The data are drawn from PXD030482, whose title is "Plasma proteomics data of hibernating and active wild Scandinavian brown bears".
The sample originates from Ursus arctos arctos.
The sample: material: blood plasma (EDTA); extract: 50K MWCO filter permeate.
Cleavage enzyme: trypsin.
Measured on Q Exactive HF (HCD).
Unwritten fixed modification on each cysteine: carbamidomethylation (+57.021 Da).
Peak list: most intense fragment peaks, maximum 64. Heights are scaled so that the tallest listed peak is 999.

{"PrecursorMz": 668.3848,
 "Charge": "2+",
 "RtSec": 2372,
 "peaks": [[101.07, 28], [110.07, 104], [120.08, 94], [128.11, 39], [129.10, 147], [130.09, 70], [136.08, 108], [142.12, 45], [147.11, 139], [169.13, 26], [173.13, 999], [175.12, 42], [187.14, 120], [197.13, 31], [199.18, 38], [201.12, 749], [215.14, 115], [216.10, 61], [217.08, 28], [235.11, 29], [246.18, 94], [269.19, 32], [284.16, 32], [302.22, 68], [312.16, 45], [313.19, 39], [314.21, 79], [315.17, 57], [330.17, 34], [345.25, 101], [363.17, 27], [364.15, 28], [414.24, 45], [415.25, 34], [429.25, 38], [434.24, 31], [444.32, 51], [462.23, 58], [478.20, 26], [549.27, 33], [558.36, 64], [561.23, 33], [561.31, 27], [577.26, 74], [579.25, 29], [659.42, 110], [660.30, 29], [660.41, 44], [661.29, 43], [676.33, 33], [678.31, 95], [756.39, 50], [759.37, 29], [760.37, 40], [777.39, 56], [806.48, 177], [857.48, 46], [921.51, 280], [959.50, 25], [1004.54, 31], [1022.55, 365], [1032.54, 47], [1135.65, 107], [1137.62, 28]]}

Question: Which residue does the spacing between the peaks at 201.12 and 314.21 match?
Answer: The residue matching the gap of 113.09 is leucine or isoleucine (L/I), residue mass 113.08.

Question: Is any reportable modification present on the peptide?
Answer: No modifications to list.

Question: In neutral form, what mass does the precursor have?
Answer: From (m/z − 1.00728) × 2 we get 1334.755 Da.

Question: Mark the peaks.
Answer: y1 +K at 147.11 | y2 +V at 246.18 | y3 +V at 345.25 | y4 +V at 444.32 | y5 +N at 558.36 | y6 +T at 659.42 | y7 +F at 806.48 | y8 +D at 921.51 | y9 +T at 1022.55 | y10 +L at 1135.65 | b2 +SL at 201.12 | b3 +L at 314.21 | b4 +T at 415.25 | y1-H2O at 129.10 | y1-NH3 at 130.09 | y9-H2O at 1004.54 | a2 at 173.13 | LT-CO internal at 187.14 | LT-H2O internal at 197.13 | LT internal at 215.14 | TN internal at 216.10 | TD internal at 217.08 | LTD-H2O internal at 312.16 | NVV internal at 313.19 | TNV internal at 315.17 | LTD internal at 330.17 | FTN internal at 363.17 | TDF internal at 364.15 | TNVV internal at 414.24 | FTNV internal at 462.23 | DFTN internal at 478.20 | F immonium at 120.08

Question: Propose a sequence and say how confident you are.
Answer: SLLTDFTNVVVK
Posterior probability: 99%